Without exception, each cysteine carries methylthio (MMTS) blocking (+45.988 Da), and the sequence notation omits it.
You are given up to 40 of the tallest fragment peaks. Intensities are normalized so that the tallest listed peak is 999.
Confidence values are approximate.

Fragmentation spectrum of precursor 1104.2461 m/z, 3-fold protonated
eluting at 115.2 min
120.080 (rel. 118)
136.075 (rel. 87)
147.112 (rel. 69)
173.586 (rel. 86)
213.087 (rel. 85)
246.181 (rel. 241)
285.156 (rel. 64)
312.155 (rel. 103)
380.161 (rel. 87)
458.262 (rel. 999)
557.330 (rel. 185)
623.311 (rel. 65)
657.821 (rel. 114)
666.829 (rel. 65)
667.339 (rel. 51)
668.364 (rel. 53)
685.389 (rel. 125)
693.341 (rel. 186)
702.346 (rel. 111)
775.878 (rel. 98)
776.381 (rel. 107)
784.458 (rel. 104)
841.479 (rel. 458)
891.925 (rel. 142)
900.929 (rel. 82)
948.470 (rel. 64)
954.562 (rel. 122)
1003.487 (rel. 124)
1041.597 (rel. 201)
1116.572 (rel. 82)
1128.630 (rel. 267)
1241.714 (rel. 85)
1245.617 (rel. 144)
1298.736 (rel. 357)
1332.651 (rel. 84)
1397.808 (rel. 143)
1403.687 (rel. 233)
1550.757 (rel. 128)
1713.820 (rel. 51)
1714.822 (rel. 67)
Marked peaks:
* 147.112 = y1 +K
* 246.181 = y2 +V
* 458.262 = y4 +PD
* 557.330 = y5 +V
* 685.389 = y6 +Q
* 784.458 = y7 +V
* 841.479 = y8 +G
* 954.562 = y9 +L
* 1041.597 = y10 +S
* 1128.630 = y11 +S
* 1241.714 = y12 +L
* 1298.736 = y13 +G
* 1397.808 = y14 +V
* 1003.487 = b9
* 1116.572 = b10 +L
* 1245.617 = b11 +E
* 623.311 = b11^2
* 1332.651 = b12 +S
* 666.829 = b12^2
* 1403.687 = b13 +A
* 702.346 = b13^2
* 1550.757 = b14 +F
* 775.878 = b14^2
* 1713.820 = b15 +Y
* 900.929 = b16^2 +S
* 668.364 = y6-17
* 657.821 = b12-18^2
* 693.341 = b13-18^2
* 891.925 = b16-18^2
* 948.470 = b17-18^2
* 213.087 = int(PD)
* 285.156 = int(GVQ)
* 312.155 = int(VPD)
* 120.080 = imm(F)
* 136.075 = imm(Y)
* 776.381 = b14^2+i
* 1714.822 = b15+i
Proposed sequence: ASLDRPFTDLESAFYSIVGLSSLGVQVPDVK
P(correct): 99%
PTMs: none; Elemental formula: C150H236N36O48; Calculated monoisotopic mass: 3309.7133 Da; Matched intensity: 96%; Bond coverage: 21 of 30; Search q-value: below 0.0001; Observed mass: 3309.716 Da

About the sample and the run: Sample: Mus musculus. Sample details: material: lacrimal gland; strain: BALB/c; health: healthy control; time: 38 weeks of age; extract: urea lysate, S-Trap tryptic digest. Enzymatic digestion was performed using trypsin. Setup: Orbitrap Fusion ETD, HCD.